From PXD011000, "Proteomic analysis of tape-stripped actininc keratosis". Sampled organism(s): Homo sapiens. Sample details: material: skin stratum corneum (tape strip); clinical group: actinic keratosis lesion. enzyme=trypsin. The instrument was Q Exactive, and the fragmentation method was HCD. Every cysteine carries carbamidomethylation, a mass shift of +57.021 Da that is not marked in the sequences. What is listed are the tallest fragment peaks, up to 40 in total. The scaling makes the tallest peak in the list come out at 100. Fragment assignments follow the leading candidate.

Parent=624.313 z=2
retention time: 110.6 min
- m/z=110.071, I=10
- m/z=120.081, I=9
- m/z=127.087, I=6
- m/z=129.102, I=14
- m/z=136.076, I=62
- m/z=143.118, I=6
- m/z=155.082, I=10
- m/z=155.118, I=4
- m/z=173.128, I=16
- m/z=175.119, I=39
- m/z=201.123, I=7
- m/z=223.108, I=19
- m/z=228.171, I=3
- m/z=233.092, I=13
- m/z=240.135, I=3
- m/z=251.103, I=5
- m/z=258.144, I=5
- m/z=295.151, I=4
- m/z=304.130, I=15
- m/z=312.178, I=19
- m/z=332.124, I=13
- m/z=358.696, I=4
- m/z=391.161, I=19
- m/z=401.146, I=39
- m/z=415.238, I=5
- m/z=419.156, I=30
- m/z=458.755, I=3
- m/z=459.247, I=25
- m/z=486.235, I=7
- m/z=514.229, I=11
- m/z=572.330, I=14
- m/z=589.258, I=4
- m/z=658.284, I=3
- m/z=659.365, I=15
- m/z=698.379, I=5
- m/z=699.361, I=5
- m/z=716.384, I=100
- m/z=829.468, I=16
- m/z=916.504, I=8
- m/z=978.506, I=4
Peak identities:
- 110.071: imm(H)
- 120.081: imm(F)
- 136.076: imm(Y)
- 173.128: internal SL-CO
- 175.119: y1
- 201.123: internal SL
- 223.108: internal YS-CO
- 233.092: internal YS-H2O
- 240.135: internal SLG-H2O
- 251.103: internal YS
- 258.144: internal SLG
- 295.151: y2-NH3
- 304.130: a3
- 312.178: y2
- 332.124: b3
- 358.696: y6^2
- 391.161: a4
- 401.146: b4-H2O
- 415.238: y7^2
- 419.156: b4
- 458.755: y8^2
- 459.247: y3
- 514.229: b5-H2O
- 572.330: y4
- 589.258: b6
- 658.284: b7-H2O
- 659.365: y5
- 698.379: y6-H2O
- 699.361: y6-NH3
- 716.384: y6
- 829.468: y7
- 916.504: y8
Ranking:
- (-17.03)-QGYSLGSLFHR, 0.99
Chemical formula: C57H82N16O16
Bond coverage: 8 of 10
Species: Homo sapiens
Order not fixed by the main ion series: Q1-Y3